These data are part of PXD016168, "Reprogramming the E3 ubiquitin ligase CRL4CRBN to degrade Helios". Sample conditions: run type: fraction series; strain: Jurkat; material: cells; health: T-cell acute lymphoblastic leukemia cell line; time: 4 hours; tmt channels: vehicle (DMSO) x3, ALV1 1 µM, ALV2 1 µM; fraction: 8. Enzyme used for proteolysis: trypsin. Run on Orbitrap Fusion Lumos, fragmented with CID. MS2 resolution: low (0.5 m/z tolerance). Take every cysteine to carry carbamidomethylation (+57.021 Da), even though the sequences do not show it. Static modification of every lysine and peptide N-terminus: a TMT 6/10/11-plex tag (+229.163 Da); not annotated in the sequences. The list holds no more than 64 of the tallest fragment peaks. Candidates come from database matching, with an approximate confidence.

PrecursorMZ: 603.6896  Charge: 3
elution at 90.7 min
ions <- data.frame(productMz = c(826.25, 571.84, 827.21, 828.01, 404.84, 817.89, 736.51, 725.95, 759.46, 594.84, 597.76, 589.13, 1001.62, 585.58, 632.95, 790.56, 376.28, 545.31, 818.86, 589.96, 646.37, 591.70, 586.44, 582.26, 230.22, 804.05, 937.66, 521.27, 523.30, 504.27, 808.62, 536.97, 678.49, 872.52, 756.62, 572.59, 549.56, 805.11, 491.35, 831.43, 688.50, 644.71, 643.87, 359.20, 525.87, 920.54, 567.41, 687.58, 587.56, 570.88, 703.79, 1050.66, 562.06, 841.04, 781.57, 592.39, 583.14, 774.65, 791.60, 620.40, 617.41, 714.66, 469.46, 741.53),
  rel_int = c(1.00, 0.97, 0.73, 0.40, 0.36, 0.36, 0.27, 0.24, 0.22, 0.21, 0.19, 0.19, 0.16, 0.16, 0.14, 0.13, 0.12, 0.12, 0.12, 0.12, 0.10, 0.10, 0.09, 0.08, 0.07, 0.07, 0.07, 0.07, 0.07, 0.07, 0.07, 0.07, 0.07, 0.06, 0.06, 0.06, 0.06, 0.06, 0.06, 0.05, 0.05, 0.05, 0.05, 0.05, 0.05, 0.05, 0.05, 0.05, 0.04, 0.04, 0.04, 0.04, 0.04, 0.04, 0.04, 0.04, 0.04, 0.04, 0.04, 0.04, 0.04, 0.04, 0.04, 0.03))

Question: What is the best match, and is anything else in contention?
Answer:
- EGETIIELKYR [0.99]

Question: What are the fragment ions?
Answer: 359.20 b1 | 404.84 y4(2+) | 469.46 y5(2+) | 525.87 y6(2+) | 545.31 b3 | 597.76 precursor-H2O(3+) | 632.95 y8(2+) | 646.37 b4 | 678.49 y3-NH3 | 725.95 y10(2+) | 736.51 b9(2+) | 759.46 b5 | 790.56 y4-H2O | 808.62 y4 | 817.89 b10(2+) | 872.52 b6 | 937.66 y5 | 1001.62 b7 | 1050.66 y6

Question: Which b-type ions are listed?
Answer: b1, b3, b4, b5, b6, b7, b9 and b10.

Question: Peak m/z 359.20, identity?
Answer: Assignment for m/z 359.20: b1, i.e. the first residue (E), charge 1+.